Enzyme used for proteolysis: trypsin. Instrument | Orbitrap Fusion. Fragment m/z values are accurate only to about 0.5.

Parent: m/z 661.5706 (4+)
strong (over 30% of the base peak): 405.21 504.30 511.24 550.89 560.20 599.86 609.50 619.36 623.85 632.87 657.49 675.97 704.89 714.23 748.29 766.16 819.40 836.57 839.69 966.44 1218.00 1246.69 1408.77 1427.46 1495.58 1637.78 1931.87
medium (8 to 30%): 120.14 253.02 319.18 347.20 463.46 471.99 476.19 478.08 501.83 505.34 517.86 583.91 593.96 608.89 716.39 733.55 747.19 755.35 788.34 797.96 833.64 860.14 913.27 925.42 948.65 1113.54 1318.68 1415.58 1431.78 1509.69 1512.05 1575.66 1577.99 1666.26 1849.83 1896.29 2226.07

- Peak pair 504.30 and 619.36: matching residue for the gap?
  Here the gap is 115.06, a match for aspartate (D) with its residue mass of 115.03.

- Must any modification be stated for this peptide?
  No, nothing to report.

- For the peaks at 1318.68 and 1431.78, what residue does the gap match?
  The step is 113.10; leucine or isoleucine (L/I) has residue mass 113.08 and matches it.

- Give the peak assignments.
  120.14 [immonium F], 253.02 [b(2)], 405.21 [y(4)], 463.46 [b(8)^2], 478.08 [b(12)^3], 504.30 [y(5)], 505.34 [y(5)+i], 511.24 [b(13)^3], 560.20 [b(5)], 619.36 [y(6)], 632.87 [b(16)^3], 675.97 [b(17)^3], 714.23 [b(18)^3], 716.39 [b(12)^2], 747.19 [b(19)^3], 748.29 [y(7)], 766.16 [b(13)^2 or b(20)^3], 788.34 [b(7)], 797.96 [y(21)^3], 819.40 [y(8)], 839.69 [b(14)^2], 860.14 [y(15)^2], 913.27 [b(15)^2], 925.42 [b(8)], 948.65 [b(16)^2], 966.44 [y(9)], 1113.54 [y(10)], 1318.68 [b(11)], 1431.78 [b(12)]

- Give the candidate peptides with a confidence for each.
  HDSGYEVHHQKLVFFAEDVGSNK [99%]